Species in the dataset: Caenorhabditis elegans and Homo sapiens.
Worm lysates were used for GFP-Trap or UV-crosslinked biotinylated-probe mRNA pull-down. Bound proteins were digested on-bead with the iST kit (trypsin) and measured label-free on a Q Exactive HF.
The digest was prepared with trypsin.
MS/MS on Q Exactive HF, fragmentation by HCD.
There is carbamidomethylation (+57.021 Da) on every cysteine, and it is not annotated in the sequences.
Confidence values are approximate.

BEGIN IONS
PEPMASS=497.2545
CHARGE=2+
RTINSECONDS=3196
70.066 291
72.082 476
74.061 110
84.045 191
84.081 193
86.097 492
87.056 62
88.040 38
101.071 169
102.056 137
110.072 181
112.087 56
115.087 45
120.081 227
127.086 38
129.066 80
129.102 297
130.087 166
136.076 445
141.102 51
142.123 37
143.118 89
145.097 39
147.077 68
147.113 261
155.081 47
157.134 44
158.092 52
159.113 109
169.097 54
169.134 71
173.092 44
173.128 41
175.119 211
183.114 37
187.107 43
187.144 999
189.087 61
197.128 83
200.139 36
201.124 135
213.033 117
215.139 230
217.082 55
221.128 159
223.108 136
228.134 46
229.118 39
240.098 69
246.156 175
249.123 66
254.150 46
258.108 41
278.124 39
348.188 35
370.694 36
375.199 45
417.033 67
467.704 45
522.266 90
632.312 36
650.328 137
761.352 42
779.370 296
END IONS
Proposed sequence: TLEQFEAR [high]
Elemental formula: C43H68N12O15
Calculated mass: 992.4927 Da
Mass error: +1.7 ppm
Organism: Caenorhabditis elegans
Measured neutral mass: 992.494 Da
Residues whose order the peaks leave open: T1-L2
What each peak is:
y1: 175.119
y2: 246.156
y3: 375.199
y4: 522.266
y5: 650.328
y6: 779.370
b2: 215.139
y1-NH3: 158.092
y5-H2O: 632.312
y6-H2O: 761.352
b2-H2O: 197.128
a1: 74.061
a2: 187.144
imm. E-H2O: 84.045
imm. L/I: 86.097
imm. Q: 101.071
imm. E: 102.056
imm. R-NH3: 112.087
imm. F: 120.081